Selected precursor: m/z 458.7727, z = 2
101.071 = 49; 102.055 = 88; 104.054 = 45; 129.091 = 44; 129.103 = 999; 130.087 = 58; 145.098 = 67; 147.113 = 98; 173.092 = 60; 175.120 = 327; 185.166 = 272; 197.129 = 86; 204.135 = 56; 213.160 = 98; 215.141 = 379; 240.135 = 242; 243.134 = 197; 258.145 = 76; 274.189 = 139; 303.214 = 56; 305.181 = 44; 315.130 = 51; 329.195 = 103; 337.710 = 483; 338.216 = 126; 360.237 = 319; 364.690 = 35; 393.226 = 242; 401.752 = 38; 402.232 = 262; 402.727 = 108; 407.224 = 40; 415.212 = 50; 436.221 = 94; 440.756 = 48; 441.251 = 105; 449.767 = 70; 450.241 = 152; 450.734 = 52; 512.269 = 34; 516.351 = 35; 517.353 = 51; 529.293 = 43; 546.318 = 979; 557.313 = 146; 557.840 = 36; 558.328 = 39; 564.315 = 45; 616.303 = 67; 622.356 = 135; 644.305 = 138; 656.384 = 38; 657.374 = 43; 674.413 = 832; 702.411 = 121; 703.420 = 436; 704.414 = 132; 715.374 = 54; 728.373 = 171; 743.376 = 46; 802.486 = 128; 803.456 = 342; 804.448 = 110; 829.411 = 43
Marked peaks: 546.318 is y4 | 674.413 is y5 | 337.710 is y5^2 | 215.141 is a2 | 803.456 is y6 | 175.120 is y1 | 360.237 is y3 | 402.232 is y6^2 | 240.135 is int(EK-18) | 393.226 is y6-18^2 | 243.134 is b2 | 557.313 is b4 | 329.195 is y5-17^2 | 102.055 is imm(E) | 258.145 is int(EK) | 449.767 is precursor-18^2 | 303.214 is y2 | 529.293 is y4-17
Candidate sequences:
  LEKWGKR, 0.99
Molecular formula: C42H69N13O10; Explained intensity: 51%; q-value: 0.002; From protein: Small ribosomal subunit protein bS6 (rpsF, A0A1M6D3X8); Residues: 40-46; Measured neutral mass: 915.531 Da; Order taken from the database: none

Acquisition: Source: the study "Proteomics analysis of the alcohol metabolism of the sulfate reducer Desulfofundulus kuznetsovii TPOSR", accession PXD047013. The sample material stems from Desulfofundulus sp. TPOSR. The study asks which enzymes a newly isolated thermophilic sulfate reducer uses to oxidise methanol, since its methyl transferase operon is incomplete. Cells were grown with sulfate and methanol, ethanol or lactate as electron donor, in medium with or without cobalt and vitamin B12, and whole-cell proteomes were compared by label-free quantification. Sample details: strain: TPOSR (DSM 110707); genome: GCF_011393055.1; material: cells; treatment: lactate (20 mM) as electron donor; time: mid-exponential phase. Proteins were digested with trypsin. Fragment spectra were generated by HCD and measured on Orbitrap Exploris 480.